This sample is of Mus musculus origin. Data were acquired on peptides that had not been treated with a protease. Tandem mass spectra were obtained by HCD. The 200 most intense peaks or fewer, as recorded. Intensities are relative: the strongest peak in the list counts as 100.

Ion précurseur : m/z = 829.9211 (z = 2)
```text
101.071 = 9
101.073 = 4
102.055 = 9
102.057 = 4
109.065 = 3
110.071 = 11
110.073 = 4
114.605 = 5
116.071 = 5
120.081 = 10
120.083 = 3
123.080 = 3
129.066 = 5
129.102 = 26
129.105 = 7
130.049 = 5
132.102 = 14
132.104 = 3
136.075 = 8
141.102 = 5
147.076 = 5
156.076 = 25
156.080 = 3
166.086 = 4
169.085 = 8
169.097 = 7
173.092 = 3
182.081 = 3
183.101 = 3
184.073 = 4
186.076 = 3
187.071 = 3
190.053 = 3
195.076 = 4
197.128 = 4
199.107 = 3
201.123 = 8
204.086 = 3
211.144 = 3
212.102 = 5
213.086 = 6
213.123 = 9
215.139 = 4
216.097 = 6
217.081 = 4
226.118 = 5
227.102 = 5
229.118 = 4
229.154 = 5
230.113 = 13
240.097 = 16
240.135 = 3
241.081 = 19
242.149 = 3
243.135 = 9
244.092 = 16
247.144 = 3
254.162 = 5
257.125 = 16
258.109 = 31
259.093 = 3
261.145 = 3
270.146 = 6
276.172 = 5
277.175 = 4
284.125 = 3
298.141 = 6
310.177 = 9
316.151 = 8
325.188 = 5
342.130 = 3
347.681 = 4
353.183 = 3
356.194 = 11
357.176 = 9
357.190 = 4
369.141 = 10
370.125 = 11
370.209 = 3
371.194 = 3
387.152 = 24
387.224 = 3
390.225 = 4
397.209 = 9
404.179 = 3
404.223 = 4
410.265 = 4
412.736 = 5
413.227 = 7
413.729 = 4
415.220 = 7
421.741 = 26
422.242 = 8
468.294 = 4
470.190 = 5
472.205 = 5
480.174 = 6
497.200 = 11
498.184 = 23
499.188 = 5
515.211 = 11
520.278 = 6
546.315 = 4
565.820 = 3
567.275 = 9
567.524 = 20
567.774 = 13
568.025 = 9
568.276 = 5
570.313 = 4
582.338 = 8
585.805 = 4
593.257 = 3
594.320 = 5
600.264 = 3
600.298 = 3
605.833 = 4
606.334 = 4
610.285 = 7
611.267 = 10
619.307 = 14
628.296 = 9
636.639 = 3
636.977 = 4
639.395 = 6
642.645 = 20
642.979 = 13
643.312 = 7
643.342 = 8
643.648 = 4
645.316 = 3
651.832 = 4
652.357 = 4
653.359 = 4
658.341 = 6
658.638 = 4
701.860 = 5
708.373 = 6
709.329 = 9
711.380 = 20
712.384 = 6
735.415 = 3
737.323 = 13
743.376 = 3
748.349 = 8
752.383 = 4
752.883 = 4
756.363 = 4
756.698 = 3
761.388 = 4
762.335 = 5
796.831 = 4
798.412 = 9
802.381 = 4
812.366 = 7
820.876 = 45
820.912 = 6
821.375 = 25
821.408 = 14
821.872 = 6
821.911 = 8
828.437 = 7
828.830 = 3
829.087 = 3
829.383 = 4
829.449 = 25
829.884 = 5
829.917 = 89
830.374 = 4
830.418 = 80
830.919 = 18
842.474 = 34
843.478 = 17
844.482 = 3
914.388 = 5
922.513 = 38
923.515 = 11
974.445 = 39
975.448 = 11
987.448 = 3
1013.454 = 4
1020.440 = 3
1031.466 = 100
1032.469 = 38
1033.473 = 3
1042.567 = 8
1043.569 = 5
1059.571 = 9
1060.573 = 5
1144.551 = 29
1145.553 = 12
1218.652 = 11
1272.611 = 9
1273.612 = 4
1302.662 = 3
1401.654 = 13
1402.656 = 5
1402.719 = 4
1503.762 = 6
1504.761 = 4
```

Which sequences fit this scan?
NELDQHPADRILTH, firm

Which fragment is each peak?
101.071,Q immonium
102.055,E immonium
110.071,H immonium
156.076,y(1)
216.097,a(2)
244.092,b(2)
257.125,y(2)
357.176,b(3)
370.209,y(3)
472.205,b(4)
585.805,y(10)-NH3²⁺
594.320,y(10)²⁺
600.264,b(5)
639.395,y(5)
645.316,b(11)²⁺
651.832,y(11)²⁺
701.860,b(12)²⁺
708.373,y(12)²⁺
709.329,a(6)
737.323,b(6)
743.376,b(13)-H2O²⁺
752.383,b(13)²⁺
752.883,b(13)²⁺ iso1
820.912,precursor-H2O²⁺
821.408,precursor-NH3²⁺
821.911,precursor-NH3²⁺ iso1
829.917,precursor²⁺
830.418,precursor²⁺ iso1
830.919,precursor²⁺ iso2
922.513,y(8)
923.515,y(8) iso1
1020.440,b(9)
1059.571,y(9)
1060.573,y(9) iso1
1272.611,b(11)-NH3
1273.612,b(11)-NH3 iso1
1302.662,y(11)
1402.719,b(12)
1503.762,b(13)
1504.761,b(13) iso1
Probable co-eluting peptide: QEEQLGPEESREEV [z=2] - b(2) 258.109, b(3) 387.152, b(4) 515.211, y(5) 619.307, b(5) 628.296, y(6) 748.349, y(8) 974.445, y(9) 1031.466, y(10) 1144.551, y(12) 1401.654